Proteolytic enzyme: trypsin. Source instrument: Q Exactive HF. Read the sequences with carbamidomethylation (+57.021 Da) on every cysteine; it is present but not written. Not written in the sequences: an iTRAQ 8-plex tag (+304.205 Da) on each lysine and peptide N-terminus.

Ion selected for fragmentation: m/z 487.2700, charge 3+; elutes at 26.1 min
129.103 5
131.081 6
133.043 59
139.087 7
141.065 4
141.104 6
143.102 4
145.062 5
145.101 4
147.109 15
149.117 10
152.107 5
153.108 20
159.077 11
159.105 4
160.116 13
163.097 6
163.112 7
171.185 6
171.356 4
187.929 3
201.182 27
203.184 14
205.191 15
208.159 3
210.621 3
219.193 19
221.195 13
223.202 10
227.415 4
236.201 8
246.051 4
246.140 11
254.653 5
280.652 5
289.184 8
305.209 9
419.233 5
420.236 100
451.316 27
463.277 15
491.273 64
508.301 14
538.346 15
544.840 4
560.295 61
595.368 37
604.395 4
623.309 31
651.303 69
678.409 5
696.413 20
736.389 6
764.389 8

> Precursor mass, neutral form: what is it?
A neutral mass of 1458.788 Da follows from (m/z − 1.00728) × 3.

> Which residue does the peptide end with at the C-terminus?
K (lysine).

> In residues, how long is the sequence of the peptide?
Residues: 8.

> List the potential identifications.
* DACLTGSK (confidence 0.99)

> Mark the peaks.
internal-TG-CO	131.081
C(cam) immonium	133.043
internal-TG-H2O	141.065
internal-GS	145.062
internal-TG	159.077
y3-H2O++	289.184
intact tag	305.209
b1	420.236
y1	451.316
a2	463.277
b2	491.273
y2	538.346
y3	595.368
a3	623.309
b3	651.303
y4-H2O	678.409
y4	696.413
a4	736.389
b4	764.389

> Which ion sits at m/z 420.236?
The peak at m/z 420.236 belongs to b1, i.e. the first residue (D), charge 1+.

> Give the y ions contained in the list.
y1, y2, y3 and y4.

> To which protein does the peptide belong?
Follistatin-related protein 1 (FSTL1, A0A452F9Z3), residues 75 to 82; it is shared, with other genes numbering 1.